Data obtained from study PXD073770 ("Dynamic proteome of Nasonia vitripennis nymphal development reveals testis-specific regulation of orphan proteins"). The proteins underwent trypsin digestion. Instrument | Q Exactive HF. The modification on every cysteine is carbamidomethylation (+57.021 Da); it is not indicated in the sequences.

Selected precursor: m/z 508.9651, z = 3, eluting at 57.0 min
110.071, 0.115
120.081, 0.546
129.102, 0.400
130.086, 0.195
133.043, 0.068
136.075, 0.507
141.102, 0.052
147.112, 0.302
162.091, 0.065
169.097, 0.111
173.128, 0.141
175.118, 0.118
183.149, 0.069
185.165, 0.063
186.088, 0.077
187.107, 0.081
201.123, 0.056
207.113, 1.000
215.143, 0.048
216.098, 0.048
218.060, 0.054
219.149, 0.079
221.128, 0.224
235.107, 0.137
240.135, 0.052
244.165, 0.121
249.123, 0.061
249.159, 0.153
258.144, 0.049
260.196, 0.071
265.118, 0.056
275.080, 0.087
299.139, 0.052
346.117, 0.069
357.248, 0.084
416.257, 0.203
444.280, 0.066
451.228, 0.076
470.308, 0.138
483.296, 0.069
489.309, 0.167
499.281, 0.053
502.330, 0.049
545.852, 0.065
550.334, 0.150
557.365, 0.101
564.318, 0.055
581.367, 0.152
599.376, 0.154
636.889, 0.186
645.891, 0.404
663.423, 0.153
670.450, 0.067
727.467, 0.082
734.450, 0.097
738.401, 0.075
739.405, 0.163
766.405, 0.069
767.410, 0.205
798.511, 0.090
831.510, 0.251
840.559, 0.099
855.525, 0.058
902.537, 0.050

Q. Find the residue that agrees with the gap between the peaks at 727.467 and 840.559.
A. The gap is 113.092, which matches leucine or isoleucine (L/I), residue mass 113.084.

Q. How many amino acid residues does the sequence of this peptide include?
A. Residues: 13.

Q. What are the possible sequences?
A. SFEALHLKPELLK, probability 99%

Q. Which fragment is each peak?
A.
110.071 Imm-H
120.081 Imm-F
129.102 y1-H2O
130.086 y1-NH3
147.112 y1
207.113 a2
235.107 b2
260.196 y2
451.228 internal EALH
489.309 y8²⁺
545.852 y9²⁺
581.367 y10²⁺
599.376 y5
636.889 y11-H2O²⁺
645.891 y11²⁺
727.467 y6
840.559 y7

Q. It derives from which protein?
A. RNA helicase (A0A7M7QBS9), residues 90 to 102.

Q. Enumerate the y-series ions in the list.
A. y1, y2, y5, y6, y7, y8, y9, y10 and y11.

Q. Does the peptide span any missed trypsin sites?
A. No missed sites.